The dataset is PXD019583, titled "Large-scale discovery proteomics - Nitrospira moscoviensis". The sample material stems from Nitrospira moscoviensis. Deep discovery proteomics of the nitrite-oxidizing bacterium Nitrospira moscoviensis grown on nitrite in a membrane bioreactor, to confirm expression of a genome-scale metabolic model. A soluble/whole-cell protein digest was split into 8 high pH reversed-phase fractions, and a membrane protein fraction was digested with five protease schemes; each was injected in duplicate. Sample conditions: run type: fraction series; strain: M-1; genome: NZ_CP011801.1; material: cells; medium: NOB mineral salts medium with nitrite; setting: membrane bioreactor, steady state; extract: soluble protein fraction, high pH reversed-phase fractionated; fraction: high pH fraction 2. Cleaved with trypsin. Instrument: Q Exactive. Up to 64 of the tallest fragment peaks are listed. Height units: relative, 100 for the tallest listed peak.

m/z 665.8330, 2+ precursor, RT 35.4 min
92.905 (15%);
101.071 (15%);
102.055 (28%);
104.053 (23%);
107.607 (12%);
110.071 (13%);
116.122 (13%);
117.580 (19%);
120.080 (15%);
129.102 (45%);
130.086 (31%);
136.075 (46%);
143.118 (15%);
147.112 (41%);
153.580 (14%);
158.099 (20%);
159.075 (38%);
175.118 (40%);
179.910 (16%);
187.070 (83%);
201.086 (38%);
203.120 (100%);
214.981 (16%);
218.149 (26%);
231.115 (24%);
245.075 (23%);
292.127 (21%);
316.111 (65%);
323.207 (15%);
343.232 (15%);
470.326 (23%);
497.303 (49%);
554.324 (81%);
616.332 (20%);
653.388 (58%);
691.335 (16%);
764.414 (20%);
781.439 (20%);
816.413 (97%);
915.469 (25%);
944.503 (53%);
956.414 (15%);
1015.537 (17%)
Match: ADEAYQVGPGPVK (near certain, 99%)
Modified residues: none; Molecular formula: C59H91N15O20; Share of listed intensity explained: 57%; Bond coverage: 9 of 12; Protein match: Pyruvate carboxylase, subunit A (pycA, A0A0K2GAB2); Organism: Nitrospira moscoviensis
Ions assigned: y1 147.112, y3 343.232, y5 497.303, y6 554.324, y7 653.388, y8 781.439, y9 944.503, y10 1015.537, b2 187.070, b3 316.111, y1-H2O 129.102, y1-NH3 130.086, y8-NH3 764.414, a2 159.075, EA internal 201.086, DE internal 245.075, YQ internal 292.127, Imm-Q 101.071, Imm-E 102.055, Imm-Y 136.075